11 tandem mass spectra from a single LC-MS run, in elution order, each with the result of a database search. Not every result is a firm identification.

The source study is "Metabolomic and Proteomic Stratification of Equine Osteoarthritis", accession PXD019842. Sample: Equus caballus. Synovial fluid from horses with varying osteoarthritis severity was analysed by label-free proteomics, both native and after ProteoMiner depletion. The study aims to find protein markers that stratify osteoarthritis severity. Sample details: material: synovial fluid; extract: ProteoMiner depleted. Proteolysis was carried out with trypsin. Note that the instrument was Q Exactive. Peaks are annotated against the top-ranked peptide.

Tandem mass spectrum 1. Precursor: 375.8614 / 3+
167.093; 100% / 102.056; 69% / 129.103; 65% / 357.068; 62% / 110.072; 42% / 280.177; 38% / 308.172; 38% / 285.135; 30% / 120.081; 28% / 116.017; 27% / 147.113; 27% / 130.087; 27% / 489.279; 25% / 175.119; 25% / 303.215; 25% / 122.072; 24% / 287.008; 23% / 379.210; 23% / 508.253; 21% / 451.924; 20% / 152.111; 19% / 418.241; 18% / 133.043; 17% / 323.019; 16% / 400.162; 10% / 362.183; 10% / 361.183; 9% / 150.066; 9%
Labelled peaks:
102.056  imm E
110.072  imm H
129.103  y1-H2O
130.087  y1-NH3
147.113  y1
152.111  y2++
167.093  a1
280.177  a2
303.215  y2
308.172  b2
379.210  b3
418.241  y3
489.279  y4
508.253  b4
Proposed sequence: (+57.02)-HIAEEADRK - 0.45 / H(+57.02)IAEEADRK - 0.30
The doubt is over which residue is modified.

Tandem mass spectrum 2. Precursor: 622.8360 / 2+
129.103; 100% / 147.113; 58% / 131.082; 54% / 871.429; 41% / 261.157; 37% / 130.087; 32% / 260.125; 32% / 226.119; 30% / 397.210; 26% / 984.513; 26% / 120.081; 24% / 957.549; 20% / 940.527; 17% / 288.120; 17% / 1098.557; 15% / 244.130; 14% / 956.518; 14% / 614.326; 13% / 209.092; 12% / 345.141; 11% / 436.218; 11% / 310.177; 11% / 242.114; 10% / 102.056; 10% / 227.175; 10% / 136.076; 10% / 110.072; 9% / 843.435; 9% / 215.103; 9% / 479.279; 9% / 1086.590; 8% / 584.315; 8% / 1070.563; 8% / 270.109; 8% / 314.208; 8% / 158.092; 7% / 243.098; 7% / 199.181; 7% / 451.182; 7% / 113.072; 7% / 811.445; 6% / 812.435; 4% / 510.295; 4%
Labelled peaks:
129.103  y1-H2O
130.087  y1-NH3
147.113  y1
226.119  b2-H2O
244.130  b2
261.157  y2
436.218  b7++
614.326  b5
843.435  a7
871.429  b7
956.518  a8
984.513  b8
1070.563  a9
1098.557  b9
Proposed sequence: KDNKQE(+57.02)AINK - 0.70

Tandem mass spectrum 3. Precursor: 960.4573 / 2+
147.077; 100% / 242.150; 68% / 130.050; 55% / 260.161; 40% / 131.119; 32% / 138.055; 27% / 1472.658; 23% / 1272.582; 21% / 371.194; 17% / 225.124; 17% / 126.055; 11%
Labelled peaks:
130.050  y1-NH3
147.077  y1
225.124  b2-NH3
242.150  b2
260.161  y2
371.194  b3
1272.582  b10
1472.658  b12
Proposed sequence: LQEEMVQREEAESTLQ - 0.90
PTMs: none
Molecular formula: C78H130N22O32S
Calculated mass: 1918.8942 Da
Matched intensity: 83%
Bond coverage: 6 of 15

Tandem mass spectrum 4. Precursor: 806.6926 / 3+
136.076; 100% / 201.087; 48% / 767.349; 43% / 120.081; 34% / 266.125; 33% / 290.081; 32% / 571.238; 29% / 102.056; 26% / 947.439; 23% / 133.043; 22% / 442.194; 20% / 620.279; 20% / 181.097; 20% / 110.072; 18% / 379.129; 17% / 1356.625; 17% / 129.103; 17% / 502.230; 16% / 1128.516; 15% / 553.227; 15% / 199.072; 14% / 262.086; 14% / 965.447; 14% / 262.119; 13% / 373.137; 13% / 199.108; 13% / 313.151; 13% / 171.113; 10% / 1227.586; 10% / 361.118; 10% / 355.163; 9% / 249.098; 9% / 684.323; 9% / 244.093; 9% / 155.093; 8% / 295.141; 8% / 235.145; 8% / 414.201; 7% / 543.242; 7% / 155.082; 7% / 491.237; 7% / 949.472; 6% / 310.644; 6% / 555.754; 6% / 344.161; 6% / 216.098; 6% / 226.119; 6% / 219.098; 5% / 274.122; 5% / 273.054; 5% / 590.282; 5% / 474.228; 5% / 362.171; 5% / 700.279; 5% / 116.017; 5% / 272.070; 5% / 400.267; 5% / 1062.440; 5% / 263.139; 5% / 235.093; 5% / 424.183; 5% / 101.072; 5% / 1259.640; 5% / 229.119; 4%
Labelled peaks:
101.072  imm Q
102.056  imm E
110.072  imm H
120.081  imm F
133.043  imm C(cam)
136.076  imm Y
171.113  PT-CO internal
181.097  PT-H2O internal
199.108  PT internal
201.087  y2-H2O
216.098  TN internal
219.098  y2
226.119  QP internal
229.119  VE internal
235.145  YV-CO internal
244.093  NE internal
249.098  b2-NH3
262.086  C(+57.02)E-CO internal
263.139  YV internal
266.125  b2
272.070  C(+57.02)E-H2O internal
274.122  IC(+57.02) internal
290.081  C(+57.02)E internal
295.141  PTN-H2O internal
310.644  b5++
313.151  PTN internal
344.161  PTY-H2O internal
355.163  PQE internal
361.118  y3-H2O
362.171  PTY internal
373.137  NEE internal
379.129  y3
442.194  EPTN internal
474.228  b8-H2O++
491.237  b4
502.230  PQEF internal
555.754  b9-H2O++
571.238  PTNEE internal
590.282  PTYVE internal
620.279  b5
684.323  PTNEEI internal
767.349  b6
947.439  b8-H2O
965.447  b8
1062.440  y9
1128.516  b9
1227.586  b10
1356.625  b11
Proposed sequence: HQPQEFPTYVEPTNEEIC(+57.02)EA - 0.99
PTMs: carbamidomethylation on C18
Molecular formula: C105H152N26O38S
Calculated mass: 2417.0482 Da
Matched intensity: 86%
Bond coverage: 10 of 19

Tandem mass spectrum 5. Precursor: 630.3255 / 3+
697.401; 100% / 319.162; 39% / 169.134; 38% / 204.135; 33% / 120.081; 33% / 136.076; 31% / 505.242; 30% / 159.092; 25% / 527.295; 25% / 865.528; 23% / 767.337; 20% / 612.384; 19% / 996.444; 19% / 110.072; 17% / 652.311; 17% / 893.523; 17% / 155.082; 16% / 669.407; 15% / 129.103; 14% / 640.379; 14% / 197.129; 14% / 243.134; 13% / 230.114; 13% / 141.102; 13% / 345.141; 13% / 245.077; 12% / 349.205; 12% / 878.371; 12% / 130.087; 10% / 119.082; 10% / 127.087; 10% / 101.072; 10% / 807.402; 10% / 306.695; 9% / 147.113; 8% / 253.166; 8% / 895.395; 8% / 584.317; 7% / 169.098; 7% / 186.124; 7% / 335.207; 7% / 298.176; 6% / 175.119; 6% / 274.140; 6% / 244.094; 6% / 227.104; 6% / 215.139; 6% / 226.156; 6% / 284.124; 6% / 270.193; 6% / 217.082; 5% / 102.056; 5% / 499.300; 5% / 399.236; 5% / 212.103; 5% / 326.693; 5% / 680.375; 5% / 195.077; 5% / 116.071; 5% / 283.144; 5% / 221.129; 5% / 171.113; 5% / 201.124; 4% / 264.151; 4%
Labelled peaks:
101.072  imm Q
102.056  imm E
120.081  imm F
127.087  b2-NH3++
129.103  y1-H2O
130.087  y1-NH3
147.113  y1
155.082  GP internal
159.092  imm W
169.134  PV-CO internal
171.113  LG internal
197.129  PV internal
201.124  VT internal
212.103  TQ-H2O internal
230.114  TQ internal
244.094  QD internal
253.166  b2-NH3
264.151  b4++
270.193  b2
298.176  PVT internal
319.162  y2
345.141  TQD internal
349.205  b6++
399.236  b3
499.300  a4
505.242  y3
527.295  b4
612.384  a5
640.379  b5
652.311  y4
669.407  a6
680.375  b6-NH3
697.401  b6
767.337  y5
865.528  a8
878.371  y6-NH3
893.523  b8
895.395  y6
996.444  y7
Proposed sequence: LREQLGPVTQDFWD(+57.02)K - 0.75

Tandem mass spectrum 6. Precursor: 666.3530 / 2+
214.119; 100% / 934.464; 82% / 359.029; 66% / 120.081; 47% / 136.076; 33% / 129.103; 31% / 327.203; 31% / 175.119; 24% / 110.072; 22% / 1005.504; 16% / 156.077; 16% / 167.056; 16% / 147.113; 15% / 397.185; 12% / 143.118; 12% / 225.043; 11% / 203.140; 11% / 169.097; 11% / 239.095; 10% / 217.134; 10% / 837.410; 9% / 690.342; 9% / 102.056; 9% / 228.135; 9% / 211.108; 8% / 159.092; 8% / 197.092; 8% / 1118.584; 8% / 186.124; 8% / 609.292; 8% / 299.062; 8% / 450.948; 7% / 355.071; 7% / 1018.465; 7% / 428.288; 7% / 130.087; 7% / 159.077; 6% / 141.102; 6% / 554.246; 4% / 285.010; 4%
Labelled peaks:
102.056  imm E
120.081  imm F
141.102  AP-CO internal
169.097  AP internal
175.119  y1
186.124  a2
197.092  b2-NH3
214.119  b2
228.135  NL internal
327.203  b3
690.342  y5
837.410  y6
934.464  y7
1005.504  y8
1118.584  y9
Proposed sequence: VNLAPFSE(+57.02)ELR - 0.40 / VNLAPFSEE(+57.02)LR - 0.35
The doubt is over which residue is modified.

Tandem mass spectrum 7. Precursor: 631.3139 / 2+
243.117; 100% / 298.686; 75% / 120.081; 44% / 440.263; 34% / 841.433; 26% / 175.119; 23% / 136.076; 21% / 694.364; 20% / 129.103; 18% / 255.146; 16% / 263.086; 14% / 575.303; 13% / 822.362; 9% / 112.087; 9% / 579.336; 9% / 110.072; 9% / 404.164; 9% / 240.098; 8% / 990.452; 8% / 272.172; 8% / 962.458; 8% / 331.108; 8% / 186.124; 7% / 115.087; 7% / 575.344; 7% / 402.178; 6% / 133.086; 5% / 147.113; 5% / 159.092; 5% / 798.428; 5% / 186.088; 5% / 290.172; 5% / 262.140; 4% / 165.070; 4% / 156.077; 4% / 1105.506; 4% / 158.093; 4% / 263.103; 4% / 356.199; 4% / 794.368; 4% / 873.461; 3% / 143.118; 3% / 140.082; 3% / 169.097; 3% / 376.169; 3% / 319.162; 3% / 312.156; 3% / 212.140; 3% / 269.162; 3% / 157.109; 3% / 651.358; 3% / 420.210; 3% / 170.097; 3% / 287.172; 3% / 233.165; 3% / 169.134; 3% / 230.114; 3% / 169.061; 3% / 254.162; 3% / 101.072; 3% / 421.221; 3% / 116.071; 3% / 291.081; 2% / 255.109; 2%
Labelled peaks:
112.087  imm R-NH3
120.081  imm F
157.109  y1-H2O
158.093  y1-NH3
169.097  PA internal
175.119  y1
254.162  y2-H2O
255.146  y2-NH3
263.086  a2
263.103  FD internal
272.172  y2
290.172  y5-NH3++
291.081  b2
298.686  y5++
356.199  y6++
376.169  a3
404.164  b3
421.221  y7-NH3++
440.263  y4
579.336  y5-NH3
694.364  y6-NH3
794.368  a6
822.362  b6
841.433  y7-NH3
962.458  a8
990.452  b8
Proposed sequence: C(+39.99)FIFDRPAPR - 0.75

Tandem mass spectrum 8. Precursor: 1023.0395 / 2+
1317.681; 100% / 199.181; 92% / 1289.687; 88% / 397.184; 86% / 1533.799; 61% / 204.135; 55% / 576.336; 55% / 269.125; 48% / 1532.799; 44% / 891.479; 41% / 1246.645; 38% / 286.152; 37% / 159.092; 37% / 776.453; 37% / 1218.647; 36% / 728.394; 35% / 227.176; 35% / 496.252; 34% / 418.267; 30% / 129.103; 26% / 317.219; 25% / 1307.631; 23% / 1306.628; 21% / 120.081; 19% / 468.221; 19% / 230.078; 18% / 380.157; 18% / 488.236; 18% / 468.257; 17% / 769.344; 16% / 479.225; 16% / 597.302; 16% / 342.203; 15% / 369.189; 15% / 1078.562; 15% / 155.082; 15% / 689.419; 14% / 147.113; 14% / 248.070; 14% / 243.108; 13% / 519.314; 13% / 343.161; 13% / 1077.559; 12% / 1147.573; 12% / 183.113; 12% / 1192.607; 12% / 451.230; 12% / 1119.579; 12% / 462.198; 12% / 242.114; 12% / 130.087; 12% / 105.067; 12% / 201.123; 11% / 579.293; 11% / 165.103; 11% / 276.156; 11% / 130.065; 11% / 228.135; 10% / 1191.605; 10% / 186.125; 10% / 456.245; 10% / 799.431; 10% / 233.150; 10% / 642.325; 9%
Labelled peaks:
120.081  imm F
233.150  y2
728.394  y7
769.344  b6
799.431  y8
1119.579  a10
1147.573  b10
1218.647  a11
1246.645  b11
1289.687  a12
1317.681  b12
Proposed sequence: FC(+57.02)GTFRPAPLVAPGNQVTL - 0.85
PTMs: carbamidomethylation on C2
Molecular formula: C93H145N25O25S
Calculated mass: 2044.0564 Da
Matched intensity: 23%
Bond coverage: 5 of 18

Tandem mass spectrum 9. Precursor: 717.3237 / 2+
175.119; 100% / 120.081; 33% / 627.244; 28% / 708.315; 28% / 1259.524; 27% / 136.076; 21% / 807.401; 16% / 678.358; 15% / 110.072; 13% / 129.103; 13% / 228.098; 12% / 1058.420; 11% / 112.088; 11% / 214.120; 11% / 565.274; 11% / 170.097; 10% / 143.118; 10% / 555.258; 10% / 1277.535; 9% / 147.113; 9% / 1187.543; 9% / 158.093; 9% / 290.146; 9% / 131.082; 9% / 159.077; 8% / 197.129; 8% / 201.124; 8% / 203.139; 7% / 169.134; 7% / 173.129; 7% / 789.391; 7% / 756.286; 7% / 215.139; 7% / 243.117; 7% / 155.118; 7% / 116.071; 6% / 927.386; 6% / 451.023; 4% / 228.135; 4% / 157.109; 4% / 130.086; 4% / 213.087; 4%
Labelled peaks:
112.088  imm R-NH3
120.081  imm F
131.082  a2
157.109  y1-H2O
158.093  y1-NH3
159.077  b2
173.129  SI-CO internal
175.119  y1
201.124  SI internal
228.098  b3-H2O
290.146  y2
565.274  y4
627.244  b6
678.358  y5
708.315  p-H2O++
756.286  b7
789.391  y6-H2O
807.401  y6
927.386  y7-NH3
1058.420  y8-NH3
1259.524  b11
Proposed sequence: ASSIMDELFQDR and a sodium ion in place of a proton (+21.982 Da), position not fixed by the fragments - 0.90

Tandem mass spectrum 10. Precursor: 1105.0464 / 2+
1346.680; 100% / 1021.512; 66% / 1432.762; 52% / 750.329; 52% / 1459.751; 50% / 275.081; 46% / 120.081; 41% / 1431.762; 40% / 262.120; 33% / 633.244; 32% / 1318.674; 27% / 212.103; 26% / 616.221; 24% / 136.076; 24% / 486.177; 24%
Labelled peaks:
120.081  imm F
212.103  PN internal
262.120  b2
275.081  NC(+57.02) internal
486.177  PNC(+57.02)N internal
633.244  PNC(+57.02)NF internal
750.329  y6
1021.512  b8
1346.680  b11
1431.762  a12
1432.762  a12 iso1
1459.751  b12
Proposed sequence: FNVFREVEPVELPNC(+57.02)NFV - 0.60

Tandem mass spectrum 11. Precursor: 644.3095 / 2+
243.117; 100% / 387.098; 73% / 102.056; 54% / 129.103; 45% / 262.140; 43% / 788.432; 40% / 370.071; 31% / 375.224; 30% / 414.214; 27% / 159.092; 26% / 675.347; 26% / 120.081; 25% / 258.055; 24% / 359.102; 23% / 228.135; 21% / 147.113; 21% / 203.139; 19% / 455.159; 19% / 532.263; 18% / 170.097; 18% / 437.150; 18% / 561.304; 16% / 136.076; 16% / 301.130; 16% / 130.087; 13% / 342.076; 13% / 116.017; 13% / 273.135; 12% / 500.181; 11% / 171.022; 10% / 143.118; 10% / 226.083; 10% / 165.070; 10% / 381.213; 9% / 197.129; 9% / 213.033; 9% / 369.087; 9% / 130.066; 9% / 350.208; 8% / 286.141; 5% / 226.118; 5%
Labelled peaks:
102.056  imm E
129.103  y1-H2O
130.087  y1-NH3
147.113  y1
159.092  imm W
228.135  IN internal
258.055  b2
262.140  y2
273.135  NW-CO internal
301.130  NW internal
359.102  a3
369.087  b3-H2O
370.071  b3-NH3
375.224  y3
387.098  b3
414.214  INW internal
500.181  b4
561.304  y4
675.347  y5
788.432  y6
Proposed sequence: C(+57.02)N(-17.03)EIINWLDK - 0.75